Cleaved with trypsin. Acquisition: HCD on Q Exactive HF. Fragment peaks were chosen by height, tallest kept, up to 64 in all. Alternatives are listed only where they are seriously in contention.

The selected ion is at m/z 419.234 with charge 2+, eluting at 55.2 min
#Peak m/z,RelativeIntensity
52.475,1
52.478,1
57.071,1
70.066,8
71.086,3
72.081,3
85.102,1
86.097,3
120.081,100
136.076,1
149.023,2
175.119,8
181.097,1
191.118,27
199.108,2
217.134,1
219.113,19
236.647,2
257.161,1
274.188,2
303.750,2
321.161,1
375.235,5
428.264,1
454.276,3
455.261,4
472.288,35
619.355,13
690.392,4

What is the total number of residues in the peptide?
7 residues in total.

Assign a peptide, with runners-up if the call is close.
FAFPTVR - very strong

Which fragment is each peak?
imm(F): 120.081
y4: 472.288
a2: 191.118
b2: 219.113
y5: 619.355
y1: 175.119
imm(P): 70.066
y3: 375.235
y6: 690.392
y4-NH3: 455.261
imm(V): 72.081
y4-H2O: 454.276
y4²⁺: 236.647
y2: 274.188
internal PT: 199.108
y2-NH3: 257.161
internal PT-H2O: 181.097

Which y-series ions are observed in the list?
y1, y2, y3, y4, y5 and y6.

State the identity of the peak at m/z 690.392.
The signal at m/z 690.392 corresponds to y6, namely the last 6 residues (AFPTVR), charge 1+.

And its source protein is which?
Glucokinase (FTRO_0030260, A0A3F3H0D9), residues 288 to 294.